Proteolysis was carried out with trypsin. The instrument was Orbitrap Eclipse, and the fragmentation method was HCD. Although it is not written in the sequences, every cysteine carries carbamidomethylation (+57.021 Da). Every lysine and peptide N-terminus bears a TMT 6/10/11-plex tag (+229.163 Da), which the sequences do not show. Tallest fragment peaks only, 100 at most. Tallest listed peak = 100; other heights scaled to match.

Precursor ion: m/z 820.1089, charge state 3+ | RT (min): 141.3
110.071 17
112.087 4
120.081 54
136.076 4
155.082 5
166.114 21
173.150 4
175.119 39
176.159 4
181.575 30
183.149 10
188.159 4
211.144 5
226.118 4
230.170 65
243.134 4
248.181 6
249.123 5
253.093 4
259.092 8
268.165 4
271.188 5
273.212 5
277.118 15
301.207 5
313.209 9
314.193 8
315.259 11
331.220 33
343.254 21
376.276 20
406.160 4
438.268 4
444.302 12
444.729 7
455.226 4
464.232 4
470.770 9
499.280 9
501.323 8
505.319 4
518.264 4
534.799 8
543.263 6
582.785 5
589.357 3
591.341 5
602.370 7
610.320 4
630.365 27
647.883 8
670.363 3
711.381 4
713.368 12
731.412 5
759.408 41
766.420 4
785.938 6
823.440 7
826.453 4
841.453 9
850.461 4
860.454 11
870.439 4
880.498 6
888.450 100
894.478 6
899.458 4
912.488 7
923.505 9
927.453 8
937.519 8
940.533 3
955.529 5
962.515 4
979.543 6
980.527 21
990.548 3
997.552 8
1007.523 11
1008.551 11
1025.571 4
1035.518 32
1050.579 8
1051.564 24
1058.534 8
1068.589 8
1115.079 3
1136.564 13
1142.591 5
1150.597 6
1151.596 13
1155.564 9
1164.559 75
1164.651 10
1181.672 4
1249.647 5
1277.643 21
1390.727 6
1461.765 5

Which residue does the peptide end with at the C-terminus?
Arginine, R.

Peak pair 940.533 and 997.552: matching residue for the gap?
Between the peaks lies a gap of 57.019, matching glycine (G), for which the residue mass is 57.021.

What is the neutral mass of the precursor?
From (m/z − 1.00728) × 3 we get 2457.305 Da.

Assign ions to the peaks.
112.09 imm. R-NH3, 120.08 imm. F, 155.08 int GP, 166.11 y_2 2+, 175.12 y_1, 183.15 int PL-CO, 211.14 int PL, 226.12 int AGP, 230.17 intact tag, 243.13 int EL, 249.12 int EF-CO, 259.09 int EE, 268.17 int GPL, 277.12 int EF, 313.21 y_2-H2O, 314.19 y_2-NH3, 315.26 a_1, 331.22 y_2, 343.25 b_1, 406.16 int EEF, 444.30 b_2, 470.77 y_8 2+, 499.28 y_9 2+, 501.32 b_3, 534.80 y_10 2+, 543.26 y_4-NH3, 591.34 y_11 2+, 602.37 a_4, 610.32 int PLGLND, 630.37 b_4, 647.88 y_12 2+, 713.37 y_6-NH3, 731.41 a_5, 759.41 b_5, 785.94 y_14 2+, 826.45 y_7-NH3, 841.45 y_15-H2O 2+, 850.46 y_15 2+, 860.45 a_6, 870.44 b_6-H2O, 888.45 b_6, 923.51 y_8-NH3, 940.53 y_8, 979.54 y_9-H2O, 980.53 y_9-NH3, 997.55 y_9, 1007.52 a_7, 1035.52 b_7, 1050.58 y_10-H2O, 1051.56 y_10-NH3, 1058.53 y_19 2+, 1068.59 y_10, 1136.56 a_8, 1164.56 b_8, 1164.65 y_11-NH3, 1181.67 y_11, 1249.65 a_9, 1277.64 b_9, 1390.73 b_10, 1461.77 b_11

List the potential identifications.
LTGEEEFELLAGPLGLNDRR [near certain, 99%]

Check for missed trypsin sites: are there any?
Missed cleavages: 1; C-terminal to R19.